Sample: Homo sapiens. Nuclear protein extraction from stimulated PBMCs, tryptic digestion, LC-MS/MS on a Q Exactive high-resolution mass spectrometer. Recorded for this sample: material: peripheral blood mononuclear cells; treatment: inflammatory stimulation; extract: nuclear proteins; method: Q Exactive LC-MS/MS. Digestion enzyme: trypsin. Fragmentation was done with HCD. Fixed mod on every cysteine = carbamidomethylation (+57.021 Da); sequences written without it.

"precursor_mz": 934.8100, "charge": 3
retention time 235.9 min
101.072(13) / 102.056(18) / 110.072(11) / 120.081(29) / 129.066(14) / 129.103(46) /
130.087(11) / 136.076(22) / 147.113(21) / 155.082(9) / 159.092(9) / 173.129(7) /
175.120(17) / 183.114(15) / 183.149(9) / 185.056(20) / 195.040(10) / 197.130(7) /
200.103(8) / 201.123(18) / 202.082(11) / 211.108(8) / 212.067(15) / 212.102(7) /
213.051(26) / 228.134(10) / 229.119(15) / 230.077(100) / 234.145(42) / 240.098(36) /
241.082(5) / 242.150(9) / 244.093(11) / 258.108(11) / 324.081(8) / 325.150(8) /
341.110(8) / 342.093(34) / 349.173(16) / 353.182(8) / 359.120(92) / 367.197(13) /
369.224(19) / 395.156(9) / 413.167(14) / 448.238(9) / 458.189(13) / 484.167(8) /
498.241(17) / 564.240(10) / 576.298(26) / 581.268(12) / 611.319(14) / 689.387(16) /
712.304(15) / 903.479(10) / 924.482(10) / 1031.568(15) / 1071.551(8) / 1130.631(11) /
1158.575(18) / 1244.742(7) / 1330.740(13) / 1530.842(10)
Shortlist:
#1 DNEVEQEDLAQSLSLVKDVIGAVDSK via the M+1 peak - 0.90
Mods: none
Elemental formula: C118H197N31O47
Protein match: A-kinase anchor protein 13 (AKAP13, Q12802)
Species: Homo sapiens
Observed mass: 2801.408 Da (M+1 peak)
Peaks accounted for: 147.11 y1; 234.15 y2; 349.17 y3; 448.24 y4; 576.30 y6; 689.39 y7; 903.48 y9; 1031.57 y10; 1130.63 y11; 230.08 b2; 359.12 b3; 458.19 b4; 129.10 y1-H2O; 130.09 y1-NH3; 212.07 b2-H2O; 213.05 b2-NH3; 341.11 b3-H2O; 342.09 b3-NH3; 202.08 a2; 129.07 int. GA; 173.13 int. SL-CO; 183.11 int. SL-H2O; 200.10 int. AQ; 201.12 int. SL; 211.11 int. EV-H2O; 228.13 int. GAV; 229.12 int. EV; 240.10 int. EQ-H2O; 242.15 int. IGA; 244.09 int. NE; 258.11 int. EQ; 101.07 Q immonium; 102.06 E immonium